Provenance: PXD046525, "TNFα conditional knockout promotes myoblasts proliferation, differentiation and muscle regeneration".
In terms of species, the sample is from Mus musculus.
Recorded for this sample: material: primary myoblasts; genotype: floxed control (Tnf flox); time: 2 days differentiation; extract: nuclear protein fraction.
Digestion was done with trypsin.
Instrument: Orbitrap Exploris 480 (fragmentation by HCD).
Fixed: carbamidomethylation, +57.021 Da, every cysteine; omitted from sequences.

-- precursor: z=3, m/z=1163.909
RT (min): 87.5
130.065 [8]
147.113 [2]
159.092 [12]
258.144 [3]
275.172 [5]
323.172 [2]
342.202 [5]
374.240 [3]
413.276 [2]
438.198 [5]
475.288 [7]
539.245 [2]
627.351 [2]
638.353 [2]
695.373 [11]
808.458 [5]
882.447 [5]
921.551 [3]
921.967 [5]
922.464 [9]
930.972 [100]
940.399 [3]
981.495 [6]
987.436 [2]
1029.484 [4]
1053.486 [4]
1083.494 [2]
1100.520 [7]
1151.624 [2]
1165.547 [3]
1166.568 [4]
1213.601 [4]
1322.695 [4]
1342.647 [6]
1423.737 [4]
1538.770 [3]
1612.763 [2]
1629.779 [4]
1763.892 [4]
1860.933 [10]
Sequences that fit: {"LLDVWGCNAALEWTPPQDTGNTELLGYTVQK": "99%"}
Modified residues: only the fixed ones
Theoretical neutral mass: 3488.6922 Da
Bond coverage: 20 of 30
Source protein: Myosin-binding protein H (Mybph, P70402)
Species: Mus musculus
Neutral mass: 3488.705 Da
Labelled peaks: y1 147.113, y2 275.172, y3 374.240, y4 475.288, y5 638.353, y6 695.373, y7 808.458, y10 1151.624, y12 1322.695, y13 1423.737, y14 1538.770, y16 1763.892, y16^2+ 882.447, y17 1860.933, y17^2+ 930.972, y18^2+ 981.495, b3 342.202, b5 627.351, b9 1029.484, b10 1100.520, b11 1213.601, b12 1342.647, b14 1629.779, y2-NH3 258.144, y17-H2O^2+ 921.967, y17-NH3^2+ 922.464, b10-NH3 1083.494, int(PPQ) 323.172, int(PPQD) 438.198, int(PPQDT) 539.245, imm. W 159.092